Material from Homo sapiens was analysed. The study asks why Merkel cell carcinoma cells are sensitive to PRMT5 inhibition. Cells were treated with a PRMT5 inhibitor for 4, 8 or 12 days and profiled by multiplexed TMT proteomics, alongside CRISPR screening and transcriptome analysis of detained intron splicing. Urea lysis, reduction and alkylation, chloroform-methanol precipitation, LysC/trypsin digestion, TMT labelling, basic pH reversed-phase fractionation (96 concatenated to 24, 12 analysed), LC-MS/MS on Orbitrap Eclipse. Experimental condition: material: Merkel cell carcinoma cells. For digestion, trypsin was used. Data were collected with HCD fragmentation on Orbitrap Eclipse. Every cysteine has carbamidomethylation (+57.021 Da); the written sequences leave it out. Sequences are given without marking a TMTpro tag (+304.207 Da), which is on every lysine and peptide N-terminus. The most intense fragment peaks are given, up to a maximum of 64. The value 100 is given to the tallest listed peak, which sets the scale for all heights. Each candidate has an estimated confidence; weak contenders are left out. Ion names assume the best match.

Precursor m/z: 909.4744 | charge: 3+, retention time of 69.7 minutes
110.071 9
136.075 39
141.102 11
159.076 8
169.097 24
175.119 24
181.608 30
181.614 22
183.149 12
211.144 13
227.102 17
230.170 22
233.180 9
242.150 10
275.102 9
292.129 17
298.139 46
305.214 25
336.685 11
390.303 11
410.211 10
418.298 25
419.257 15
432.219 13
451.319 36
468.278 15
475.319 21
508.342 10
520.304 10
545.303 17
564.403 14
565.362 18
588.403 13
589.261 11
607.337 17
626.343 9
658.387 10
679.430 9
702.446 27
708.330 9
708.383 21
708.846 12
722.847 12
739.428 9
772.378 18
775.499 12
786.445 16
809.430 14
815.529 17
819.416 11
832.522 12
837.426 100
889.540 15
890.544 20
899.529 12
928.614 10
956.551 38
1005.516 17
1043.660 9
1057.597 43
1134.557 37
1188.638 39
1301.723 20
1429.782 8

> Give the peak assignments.
136.075 = imm. Y; 141.102 = internal PA-CO; 159.076 = internal TG; 169.097 = internal PA; 175.119 = y(1); 227.102 = internal EP; 242.150 = internal QL; 292.129 = internal YQ; 298.139 = internal EPA; 305.214 = intact tag; 419.257 = b(1); 432.219 = y(3); 520.304 = b(2); 545.303 = y(4); 589.261 = internal PAEYQ; 607.337 = b(3); 658.387 = y(5); 708.383 = b(4); 786.445 = y(6); 809.430 = a(5); 819.416 = b(5)-H2O; 837.426 = b(5); 899.529 = y(7); 956.551 = y(8); 1005.516 = b(7); 1057.597 = y(9); 1134.557 = b(8); 1188.638 = y(10); 1301.723 = y(11); 1429.782 = y(12)

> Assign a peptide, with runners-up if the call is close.
NTSTEPAEYQLMTGLQILQER 99%